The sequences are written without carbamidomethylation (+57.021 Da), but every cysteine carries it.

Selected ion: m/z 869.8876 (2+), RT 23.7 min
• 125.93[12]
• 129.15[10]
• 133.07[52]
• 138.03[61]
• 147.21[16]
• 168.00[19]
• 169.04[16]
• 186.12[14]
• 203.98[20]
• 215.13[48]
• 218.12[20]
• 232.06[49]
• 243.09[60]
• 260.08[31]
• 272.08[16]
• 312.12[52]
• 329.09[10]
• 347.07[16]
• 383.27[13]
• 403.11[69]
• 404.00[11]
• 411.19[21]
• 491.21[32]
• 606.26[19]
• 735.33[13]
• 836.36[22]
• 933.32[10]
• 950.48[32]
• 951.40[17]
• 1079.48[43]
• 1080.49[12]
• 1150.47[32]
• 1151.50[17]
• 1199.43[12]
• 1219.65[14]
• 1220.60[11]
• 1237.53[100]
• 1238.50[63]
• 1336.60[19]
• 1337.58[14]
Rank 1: IECVSAENTEDCIAK (confidence 0.99)
Modified residues: only the fixed ones; Chemical formula: C69H115N19O29S2; Monoisotopic mass: 1737.7550 Da; Mass error: +3.3 ppm; Measured neutral mass: 1737.761 Da; Stretches of unproven order: I1-E2, C12-I13
Marked peaks:
1237.53 y11
403.11 b3
1238.50 y11 13C
243.09 b2
215.13 a2
1079.48 y9
950.48 y8
491.21 y4
1150.47 y10
836.36 y7
218.12 y2
606.26 y5
1336.60 y12
951.40 y8 13C
1151.50 y10 13C
147.21 y1
1337.58 y12 13C
735.33 y6
1080.49 y9 13C
404.00 b3 13C
933.32 y8-NH3
129.15 y1-H2O

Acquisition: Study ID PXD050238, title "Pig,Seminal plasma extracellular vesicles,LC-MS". Species sampled: Sus scrofa domesticus. The sample: strain: Yorkshire; material: seminal plasma extracellular vesicles; extract: ultracentrifugation-isolated vesicles, urea lysis, FASP trypsin digest. The protease used was trypsin. Data were collected with HCD fragmentation on Orbitrap Fusion. Low-resolution MS/MS; allow 0.5 m/z on fragment masses.